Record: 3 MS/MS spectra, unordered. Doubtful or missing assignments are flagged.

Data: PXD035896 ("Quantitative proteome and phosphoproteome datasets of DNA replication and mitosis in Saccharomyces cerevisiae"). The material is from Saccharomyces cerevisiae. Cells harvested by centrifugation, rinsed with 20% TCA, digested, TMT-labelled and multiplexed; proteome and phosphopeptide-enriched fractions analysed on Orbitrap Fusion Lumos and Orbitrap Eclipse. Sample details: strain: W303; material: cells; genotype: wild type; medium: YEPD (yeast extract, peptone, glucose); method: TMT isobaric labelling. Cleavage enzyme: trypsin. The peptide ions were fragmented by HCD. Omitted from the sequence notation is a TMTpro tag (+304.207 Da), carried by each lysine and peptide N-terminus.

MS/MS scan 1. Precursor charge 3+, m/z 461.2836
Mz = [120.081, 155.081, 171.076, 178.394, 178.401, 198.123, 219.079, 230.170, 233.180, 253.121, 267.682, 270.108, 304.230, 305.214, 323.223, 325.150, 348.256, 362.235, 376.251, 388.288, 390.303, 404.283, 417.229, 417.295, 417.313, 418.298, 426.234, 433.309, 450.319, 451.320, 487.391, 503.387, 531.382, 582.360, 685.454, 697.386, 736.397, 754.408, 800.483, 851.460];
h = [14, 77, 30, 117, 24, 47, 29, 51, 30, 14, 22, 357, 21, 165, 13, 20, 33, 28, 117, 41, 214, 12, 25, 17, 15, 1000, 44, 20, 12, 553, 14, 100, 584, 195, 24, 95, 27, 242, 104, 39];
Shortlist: {"LIPGDMK": "secure, 99%"}
Intensity explained: 84%
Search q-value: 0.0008
Protein: Altered inheritance of mitochondria protein 21 (AIM21, P40563)
Position in protein: 212-218
Peak identities: y1 451.32, y2 582.36, y3 697.39, y4 754.41, y5 851.46, y5(2+) 426.23, b1 418.30, b2 531.38, b4 685.45, b5 800.48, y1-H2O 433.31, y4-H2O 736.40, y5-H2O(2+) 417.23, a1 390.30, a2 503.39, int. PG 155.08, int. PGD 270.11, tag ion 305.21

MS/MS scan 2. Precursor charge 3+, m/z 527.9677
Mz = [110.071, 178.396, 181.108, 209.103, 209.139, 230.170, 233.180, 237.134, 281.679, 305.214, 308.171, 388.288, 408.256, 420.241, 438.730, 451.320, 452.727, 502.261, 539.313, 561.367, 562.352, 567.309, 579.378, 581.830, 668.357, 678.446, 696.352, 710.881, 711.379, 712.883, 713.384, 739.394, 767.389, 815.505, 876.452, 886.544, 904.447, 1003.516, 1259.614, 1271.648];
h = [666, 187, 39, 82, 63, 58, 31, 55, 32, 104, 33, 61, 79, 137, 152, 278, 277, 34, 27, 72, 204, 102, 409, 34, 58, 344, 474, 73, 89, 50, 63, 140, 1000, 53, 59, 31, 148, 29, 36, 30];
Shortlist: {"DFEAHVQK": "secure, 99%"}
Intensity explained: 86%
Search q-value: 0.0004
Protein: Altered inheritance of mitochondria protein 21 (AIM21, P40563)
Position in protein: 341-348
Peak identities: y1 451.32, y2 579.38, y3 678.45, y4 815.51, y4(2+) 408.26, y5 886.54, y7(2+) 581.83, b1 420.24, b2 567.31, b3 696.35, b4 767.39, b5 904.45, b5(2+) 452.73, b6 1003.52, b6(2+) 502.26, y2-H2O 561.37, y2-NH3 562.35, y2-NH3(2+) 281.68, a2 539.31, a3 668.36, a4 739.39, a5 876.45, int. AH-CO 181.11, int. AH 209.10, int. HV-CO 209.14, int. HV 237.13, int. AHV 308.17, imm. H 110.07, tag ion 305.21

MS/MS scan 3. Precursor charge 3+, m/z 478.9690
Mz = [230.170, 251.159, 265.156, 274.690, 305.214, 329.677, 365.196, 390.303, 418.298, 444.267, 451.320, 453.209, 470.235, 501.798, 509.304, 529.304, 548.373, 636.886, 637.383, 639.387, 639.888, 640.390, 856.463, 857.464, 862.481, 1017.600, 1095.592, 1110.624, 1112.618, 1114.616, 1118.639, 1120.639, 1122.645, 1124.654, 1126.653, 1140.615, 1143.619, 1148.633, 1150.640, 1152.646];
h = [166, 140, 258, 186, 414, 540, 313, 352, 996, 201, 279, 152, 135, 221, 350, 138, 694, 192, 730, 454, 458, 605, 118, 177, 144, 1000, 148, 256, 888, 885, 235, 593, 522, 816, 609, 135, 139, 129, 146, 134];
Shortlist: {"IPSERPK": "favoured, 80%"}
Peak identities: y1 451.32, y2 548.37, y2(2+) 274.69, y6 1017.60, y6(2+) 509.30, b1 418.30, b5(2+) 444.27, a1 390.30, int. PSER 470.24, tag ion 305.21